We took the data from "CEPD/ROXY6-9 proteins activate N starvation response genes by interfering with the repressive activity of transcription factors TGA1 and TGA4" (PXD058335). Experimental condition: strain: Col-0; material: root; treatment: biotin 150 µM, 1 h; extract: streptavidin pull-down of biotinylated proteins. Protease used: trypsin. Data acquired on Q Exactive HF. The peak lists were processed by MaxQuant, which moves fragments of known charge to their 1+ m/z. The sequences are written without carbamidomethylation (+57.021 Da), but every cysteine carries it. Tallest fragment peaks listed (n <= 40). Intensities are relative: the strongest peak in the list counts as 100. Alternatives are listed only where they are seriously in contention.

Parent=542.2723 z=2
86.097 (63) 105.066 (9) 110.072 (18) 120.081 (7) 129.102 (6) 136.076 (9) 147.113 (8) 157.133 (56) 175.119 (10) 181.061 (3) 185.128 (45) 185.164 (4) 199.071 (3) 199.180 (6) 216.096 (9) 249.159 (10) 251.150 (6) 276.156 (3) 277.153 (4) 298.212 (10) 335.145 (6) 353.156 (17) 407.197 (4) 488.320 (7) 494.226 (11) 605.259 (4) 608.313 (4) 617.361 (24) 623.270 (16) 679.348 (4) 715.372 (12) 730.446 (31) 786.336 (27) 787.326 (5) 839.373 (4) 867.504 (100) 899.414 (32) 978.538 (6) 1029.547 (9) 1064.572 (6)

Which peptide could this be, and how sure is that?
ALLYESMEK (almost certain)

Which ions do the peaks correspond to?
86.10: imm(L/I) | 129.10: y1-H2O | 136.08: imm(Y) | 147.11: y1 | 157.13: a2 | 185.13: b2 | 249.16: LY-CO internal | 276.16: y2 | 277.15: LY internal | 298.21: b3 | 407.20: y3 | 494.23: y4 | 605.26: y5-H2O | 623.27: y5 | 786.34: y6 | 899.41: y7

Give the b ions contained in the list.
b2 and b3.